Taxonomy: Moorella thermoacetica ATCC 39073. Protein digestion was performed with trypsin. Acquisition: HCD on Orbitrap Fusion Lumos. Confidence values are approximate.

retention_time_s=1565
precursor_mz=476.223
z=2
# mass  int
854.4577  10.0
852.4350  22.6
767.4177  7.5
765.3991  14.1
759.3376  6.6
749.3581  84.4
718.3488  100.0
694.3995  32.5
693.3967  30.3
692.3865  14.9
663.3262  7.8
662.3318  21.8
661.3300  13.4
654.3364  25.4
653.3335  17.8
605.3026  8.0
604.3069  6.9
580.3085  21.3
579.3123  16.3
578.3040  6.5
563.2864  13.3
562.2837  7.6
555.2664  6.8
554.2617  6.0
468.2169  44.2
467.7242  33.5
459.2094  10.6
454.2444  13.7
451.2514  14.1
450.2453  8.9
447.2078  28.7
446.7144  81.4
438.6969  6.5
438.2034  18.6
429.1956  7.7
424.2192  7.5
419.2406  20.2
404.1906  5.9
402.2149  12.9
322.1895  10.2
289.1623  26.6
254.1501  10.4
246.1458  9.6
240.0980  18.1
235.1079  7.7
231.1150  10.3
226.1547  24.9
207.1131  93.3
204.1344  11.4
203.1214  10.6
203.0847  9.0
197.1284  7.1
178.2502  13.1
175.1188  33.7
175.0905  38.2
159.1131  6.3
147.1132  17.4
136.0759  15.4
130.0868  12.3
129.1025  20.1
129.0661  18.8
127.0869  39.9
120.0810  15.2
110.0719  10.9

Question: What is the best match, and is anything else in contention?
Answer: AMSGGEPFR
Chance of being right: 99%

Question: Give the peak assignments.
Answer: y7 (749.3581) | a2 (175.0905) | y1 (175.1188) | y6 (662.3318) | y3 (419.2406) | imm. F (120.0810) | y3-NH3 (402.2149) | y2 (322.1895) | b2 (203.0847) | y5 (605.3026)

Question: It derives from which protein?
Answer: Radical SAM (Moth_0231, Q2RLX3), residues 181 to 189 (not unique: other genes encoding it, 2).

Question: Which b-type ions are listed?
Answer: b2.

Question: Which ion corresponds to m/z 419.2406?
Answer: You are looking at y3 at m/z 419.2406, which corresponds to the last 3 residues (PFR), charge 1+.